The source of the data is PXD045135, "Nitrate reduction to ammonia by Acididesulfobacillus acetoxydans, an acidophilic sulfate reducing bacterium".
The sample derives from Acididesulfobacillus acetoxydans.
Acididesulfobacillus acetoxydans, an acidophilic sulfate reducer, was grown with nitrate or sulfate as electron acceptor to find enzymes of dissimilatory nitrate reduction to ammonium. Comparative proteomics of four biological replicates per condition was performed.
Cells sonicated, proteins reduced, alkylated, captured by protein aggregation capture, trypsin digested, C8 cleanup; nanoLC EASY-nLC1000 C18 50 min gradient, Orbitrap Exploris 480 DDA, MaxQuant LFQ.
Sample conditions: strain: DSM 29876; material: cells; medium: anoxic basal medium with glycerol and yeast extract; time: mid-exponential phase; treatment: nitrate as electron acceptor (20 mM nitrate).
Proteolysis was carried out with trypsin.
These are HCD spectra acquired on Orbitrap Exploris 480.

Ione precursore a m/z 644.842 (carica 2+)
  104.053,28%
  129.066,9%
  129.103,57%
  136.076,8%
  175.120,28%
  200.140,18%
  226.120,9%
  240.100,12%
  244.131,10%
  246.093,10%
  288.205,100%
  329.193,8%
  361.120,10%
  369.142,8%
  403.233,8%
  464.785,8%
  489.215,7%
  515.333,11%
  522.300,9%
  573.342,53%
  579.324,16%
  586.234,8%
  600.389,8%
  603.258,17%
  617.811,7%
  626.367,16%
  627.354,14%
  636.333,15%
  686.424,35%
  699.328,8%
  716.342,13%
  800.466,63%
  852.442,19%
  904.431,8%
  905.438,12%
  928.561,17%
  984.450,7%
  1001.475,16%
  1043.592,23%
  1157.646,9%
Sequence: MNDKNIGLDLR (prob. 99%)
Formula: C53H93N17O18S
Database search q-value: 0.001
Neutral mass: 1287.669 Da
Specificity: one end was not made by the enzyme
Stretches of unproven order: G7-L8
Fragment assignments: 175.120 -> y1 | 288.205 -> y2 | 403.233 -> y3 | 573.342 -> y5 | 686.424 -> y6 | 800.466 -> y7 | 928.561 -> y8 | 464.785 -> y8²⁺ | 1043.592 -> y9 | 522.300 -> y9²⁺ | 579.324 -> y10²⁺ | 246.093 -> b2 | 361.120 -> b3 | 489.215 -> b4 | 603.258 -> b5 | 716.342 -> b6 | 1001.475 -> b9 | 586.234 -> b5-NH3 | 984.450 -> b9-NH3 | 636.333 -> p-NH3²⁺ | 244.131 -> int DK | 104.053 -> immonium M